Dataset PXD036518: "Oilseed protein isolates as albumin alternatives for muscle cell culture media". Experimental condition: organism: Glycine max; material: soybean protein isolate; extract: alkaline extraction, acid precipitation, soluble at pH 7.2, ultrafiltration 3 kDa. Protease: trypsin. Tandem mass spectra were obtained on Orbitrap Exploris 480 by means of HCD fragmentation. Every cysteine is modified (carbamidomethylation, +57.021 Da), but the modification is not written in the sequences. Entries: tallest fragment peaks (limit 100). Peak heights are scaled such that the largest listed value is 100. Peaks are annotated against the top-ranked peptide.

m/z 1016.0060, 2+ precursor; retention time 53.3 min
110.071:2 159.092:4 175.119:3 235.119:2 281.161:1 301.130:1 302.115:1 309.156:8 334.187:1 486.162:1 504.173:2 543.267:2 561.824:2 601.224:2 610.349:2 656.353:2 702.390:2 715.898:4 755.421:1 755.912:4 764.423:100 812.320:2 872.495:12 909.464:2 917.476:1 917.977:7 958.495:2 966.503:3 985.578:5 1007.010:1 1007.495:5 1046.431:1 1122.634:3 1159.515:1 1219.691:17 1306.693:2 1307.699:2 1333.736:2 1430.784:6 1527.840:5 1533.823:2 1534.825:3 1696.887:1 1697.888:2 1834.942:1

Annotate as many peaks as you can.
imm H at 110.071; imm W at 159.092; y1 at 175.119; int(PH) at 235.119; int(WD) at 302.115; int(PPN) at 309.156; b4-H2O at 486.162; b4 at 504.173; int(PPNPH) at 543.267; y10++ at 561.824; b5 at 601.224; y11++ at 610.349; int(PPNPHI) at 656.353; y6 at 702.390; y13++ at 715.898; y14-H2O++ at 755.421; y14-NH3++ at 755.912; y14++ at 764.423; b7 at 812.320; y8 at 872.495; y17++ at 958.495; y9 at 985.578; prec-NH3++ at 1007.495; b9 at 1046.431; y10 at 1122.634; b10 at 1159.515; y11 at 1219.691; y12 at 1333.736; y13 at 1430.784; y14 at 1527.840

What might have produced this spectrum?
N[Deamidated]SWDPPNPHIGINVNSIR 98%

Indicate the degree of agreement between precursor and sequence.
A theoretical m/z of 1016.0058 puts the error at +0.2 ppm.

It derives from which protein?
Lectin (LE1, P05046, Glycine max), residues 162 to 179.

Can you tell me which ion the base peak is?
The ion y14++ gives the peak at m/z 764.423; it corresponds to the last 14 residues (PPNPHIGINVNSIR), charge 2+.

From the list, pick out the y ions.
y1, y6, y8, y9, y10, y11, y12, y13, y14 and y17.